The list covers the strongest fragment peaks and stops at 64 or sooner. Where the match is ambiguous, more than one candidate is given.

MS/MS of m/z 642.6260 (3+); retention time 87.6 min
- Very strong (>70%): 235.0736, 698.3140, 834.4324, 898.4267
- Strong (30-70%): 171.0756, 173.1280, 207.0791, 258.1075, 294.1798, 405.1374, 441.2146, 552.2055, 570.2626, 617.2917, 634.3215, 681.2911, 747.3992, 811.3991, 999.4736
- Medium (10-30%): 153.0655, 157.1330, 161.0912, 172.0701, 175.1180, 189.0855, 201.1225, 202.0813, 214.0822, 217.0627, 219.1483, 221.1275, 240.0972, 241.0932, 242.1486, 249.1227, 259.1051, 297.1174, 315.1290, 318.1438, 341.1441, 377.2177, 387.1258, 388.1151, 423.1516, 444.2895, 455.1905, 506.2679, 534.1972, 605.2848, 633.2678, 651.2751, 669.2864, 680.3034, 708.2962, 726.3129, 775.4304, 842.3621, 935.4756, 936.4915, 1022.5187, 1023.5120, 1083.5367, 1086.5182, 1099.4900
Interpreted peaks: y2 = 294.18; y3 = 441.21; y4 = 570.26; y5 = 698.31; y6 = 811.40; y7 = 898.43; y8 = 999.47; y9 = 1086.52; b2 = 235.07; b4 = 423.15; b6 = 669.29; b7 = 726.31; y3-CH4SO = 377.22; y5-H2O = 680.30; y5-NH3 = 681.29; y5-NH3(2+) = 341.14; y6-CH4SO = 747.40; y7-CH4SO = 834.43; y8-CH4SO = 935.48; b2-CH4SO = 171.08; b2-H2O = 217.06; b3-CH4SO = 258.11; b4-H2O = 405.14; b5-H2O = 552.21; b6-H2O = 651.28; b7-H2O = 708.30; a2 = 207.08; internal ST-CO = 161.09; internal GN = 172.07; internal SI-CO = 173.13; internal ST = 189.09; internal SI = 201.12; internal NS = 202.08; internal TF-CO = 221.13; internal IQ = 242.15; internal TF = 249.12
Candidate peptides:
* M[Oxidation]SSTFVGNSTSIQEM[Oxidation]FK 99%
PTMs: oxidation on M1 and oxidation on M15 | Calculated mass: 1924.8547 Da | Explained intensity: 71% | Bond coverage: 12 of 16 | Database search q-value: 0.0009 | Neutral mass: 1924.856 Da | Stretches of unproven order: M1-S2, S3-T4, F5-V6, F16-K17

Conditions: The proteins underwent trypsin digestion. Instrument: Q Exactive.